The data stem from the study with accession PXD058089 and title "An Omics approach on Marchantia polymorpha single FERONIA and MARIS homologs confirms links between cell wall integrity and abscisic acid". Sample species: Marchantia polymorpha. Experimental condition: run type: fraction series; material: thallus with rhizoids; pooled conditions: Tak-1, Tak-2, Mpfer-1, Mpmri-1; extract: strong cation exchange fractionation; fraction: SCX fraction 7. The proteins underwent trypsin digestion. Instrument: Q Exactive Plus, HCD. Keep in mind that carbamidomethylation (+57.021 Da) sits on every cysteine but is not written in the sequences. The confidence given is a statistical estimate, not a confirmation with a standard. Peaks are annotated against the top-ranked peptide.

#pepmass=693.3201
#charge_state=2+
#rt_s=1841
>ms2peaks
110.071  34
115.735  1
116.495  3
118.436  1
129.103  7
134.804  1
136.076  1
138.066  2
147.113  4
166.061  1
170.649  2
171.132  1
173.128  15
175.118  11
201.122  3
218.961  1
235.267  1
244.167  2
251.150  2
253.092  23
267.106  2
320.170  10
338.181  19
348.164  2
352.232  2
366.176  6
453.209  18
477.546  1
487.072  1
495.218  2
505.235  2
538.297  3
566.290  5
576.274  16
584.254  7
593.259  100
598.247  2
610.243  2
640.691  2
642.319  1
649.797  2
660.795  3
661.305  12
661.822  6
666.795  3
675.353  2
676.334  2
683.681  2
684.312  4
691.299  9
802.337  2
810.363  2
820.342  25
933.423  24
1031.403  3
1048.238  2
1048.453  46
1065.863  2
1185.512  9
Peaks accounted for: y1 +R = 175.118, y4 +NSE = 505.235, y5 +A = 576.274, y6 +D = 691.299, y7 +E = 820.342, y8 +I = 933.423, y9 +D = 1048.453, y10 +H = 1185.512, y10(2+) = 593.259, y11(2+) +I = 649.797, b2 +SI = 201.122, b3 +H = 338.181, b4 +D = 453.209, b5 +I = 566.290, b7 +ED = 810.363, y7-H2O = 802.337, y10-H2O(2+) = 584.254, b3-H2O = 320.170, a2 = 173.128, a5 = 538.297, precursor-H2O(2+) = 684.312, int IH = 251.150, int HD = 253.092, int IHD = 366.176, int HDIE = 495.218, H immonium = 110.071
Proposed peptide: SIHDIEDANSER, almost certain, 99%
PTMs: none; Explained intensity: 83%; Cleavages seen: 9 of 11; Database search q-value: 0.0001; Measured neutral mass: 1384.626 Da; Residues whose order the peaks leave open: N9-E11